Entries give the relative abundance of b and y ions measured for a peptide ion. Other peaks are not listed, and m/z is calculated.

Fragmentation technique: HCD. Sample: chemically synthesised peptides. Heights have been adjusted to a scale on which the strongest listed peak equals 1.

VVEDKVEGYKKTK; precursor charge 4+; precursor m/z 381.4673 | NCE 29
147.113 = 0.06 y1
199.144 = 0.15 b2
248.160 = 0.11 y2
334.211 = 0.03 y5^2
360.885 = 0.05 y9^3
362.721 = 0.20 y6^2
376.255 = 0.11 y3
399.228 = 0.14 y10^3
427.243 = 0.08 y7^2
442.242 = 0.23 y11^3
475.265 = 1.00 y12^3
476.777 = 0.14 y8^2
504.350 = 0.08 y4
540.824 = 0.15 y9^2
571.309 = 0.02 b5
598.338 = 0.45 y10^2
662.859 = 0.45 y11^2
667.414 = 0.02 y5
724.435 = 0.08 y6
853.478 = 0.08 y7
952.546 = 0.05 y8

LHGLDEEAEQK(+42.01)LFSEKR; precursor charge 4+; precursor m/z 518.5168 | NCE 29
175.119 = 0.17 y1
251.150 = 0.17 b2
260.148 = 0.03 y4^2
303.214 = 0.11 y2
308.172 = 0.04 b3
333.166 = 0.03 b6^2
333.682 = 0.03 y5^2
390.224 = 0.09 y6^2
421.256 = 0.04 b4
426.566 = 0.04 y10^3
433.206 = 0.05 b8^2
475.277 = 0.27 y7^2
519.289 = 1.00 y4
536.283 = 0.25 b5
539.306 = 0.26 y8^2
603.828 = 0.40 y9^2
639.346 = 0.68 y10^2
653.325 = 0.05 y16^3
665.325 = 0.40 b6
666.357 = 0.40 y5
703.867 = 0.13 y11^2
779.441 = 0.20 y6
794.368 = 0.29 b7
949.547 = 0.10 y7

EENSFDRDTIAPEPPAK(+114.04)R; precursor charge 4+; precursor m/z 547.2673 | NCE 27
175.119 = 0.01 y1
259.092 = 0.03 b2
293.177 = 0.08 y4^2
341.703 = 1.00 y5^2
373.135 = 0.01 b3
417.257 = 0.02 y2
454.751 = 0.15 y7^2
488.294 = 0.05 y3
490.270 = 0.07 y8^2
547.723 = 0.06 b9^2
585.347 = 0.56 y4
604.265 = 0.05 b10^2
639.784 = 0.10 b11^2
682.399 = 0.54 y5
688.310 = 0.02 b12^2
752.831 = 0.01 b13^2
811.442 = 0.03 y6
908.495 = 0.06 y7
1094.438 = 0.06 b9
1207.523 = 0.04 b10
1278.560 = 0.11 b11

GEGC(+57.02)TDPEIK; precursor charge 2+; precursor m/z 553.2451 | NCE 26
147.113 = 0.18 y1
187.071 = 0.57 b2
244.093 = 0.11 b3
260.197 = 0.18 y2
389.239 = 0.02 y3
404.123 = 0.12 b4
431.702 = 0.14 y7^2
460.213 = 0.24 y8^2
486.292 = 0.74 y4
505.171 = 0.02 b5
524.734 = 0.05 y9^2
601.319 = 0.24 y5
620.198 = 0.09 b6
702.367 = 0.72 y6
846.293 = 0.05 b8
862.398 = 0.16 y7
919.419 = 1.00 y8
959.378 = 0.09 b9

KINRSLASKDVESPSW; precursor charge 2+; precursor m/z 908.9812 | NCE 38
205.097 = 0.41 y1
292.129 = 0.98 y2
389.182 = 1.00 y3
476.214 = 0.25 y4
499.809 = 0.08 b9^2
512.330 = 0.16 b4
557.322 = 0.42 b10^2
599.362 = 0.09 b5
606.857 = 0.13 b11^2
712.446 = 0.13 b6
714.894 = 0.10 b13^2
783.484 = 0.33 b7
870.516 = 0.15 b8
998.611 = 0.20 b9
1113.637 = 0.84 b10
1212.706 = 0.15 b11
1341.749 = 0.45 b12
1428.781 = 0.15 b13

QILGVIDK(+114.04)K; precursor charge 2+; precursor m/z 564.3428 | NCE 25
147.113 = 0.08 y1
242.150 = 0.43 b2
355.234 = 0.15 b3
387.229 = 0.05 y6^2
389.251 = 0.13 y2
412.255 = 0.03 b4
443.771 = 0.20 y7^2
504.278 = 0.23 y3
511.324 = 0.05 b5
617.362 = 0.74 y4
716.430 = 0.13 y5
773.452 = 0.78 y6
886.536 = 1.00 y7

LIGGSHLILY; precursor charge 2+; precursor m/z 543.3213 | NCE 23
182.081 = 0.40 y1
227.175 = 0.39 b2
284.197 = 0.02 b3
295.165 = 0.33 y2
396.242 = 0.11 b8^2
452.784 = 0.12 b9^2
486.779 = 0.03 y9^2
565.309 = 0.12 b6
678.393 = 0.28 b7
791.477 = 0.59 b8
802.446 = 0.02 y7
859.467 = 1.00 y8
904.561 = 0.46 b9
972.551 = 0.08 y9

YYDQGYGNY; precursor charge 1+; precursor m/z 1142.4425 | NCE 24
296.124 = 0.08 y2
327.134 = 0.19 b2
353.146 = 0.10 y3
442.161 = 0.24 b3
516.209 = 0.23 y4
570.219 = 0.48 b4
573.230 = 0.48 y5
627.241 = 0.70 b5
701.289 = 0.53 y6
790.304 = 1.00 b6
816.316 = 0.53 y7
847.326 = 0.36 b7
961.369 = 0.59 b8
979.379 = 0.10 y8

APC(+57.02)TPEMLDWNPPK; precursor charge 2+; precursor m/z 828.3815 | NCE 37
147.113 = 0.07 y1
169.097 = 0.15 b2
244.166 = 0.36 y2
329.128 = 0.24 b3
341.218 = 1.00 y3
430.175 = 0.09 b4
455.261 = 0.12 y4
613.797 = 0.02 y10^2
641.341 = 0.08 y5
656.271 = 0.02 b6
744.336 = 0.04 y12^2
756.367 = 0.08 y6
787.311 = 0.02 b7
1000.492 = 0.07 y8
1015.422 = 0.03 b9
1129.535 = 0.04 y9
1226.587 = 0.21 y10
1327.635 = 0.02 y11
1487.666 = 0.01 y12

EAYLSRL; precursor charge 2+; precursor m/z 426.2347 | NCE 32
201.087 = 0.08 b2
288.203 = 0.05 y2
326.195 = 0.03 y5^2
375.235 = 1.00 y3
488.319 = 0.83 y4
651.382 = 0.42 y5
722.420 = 0.09 y6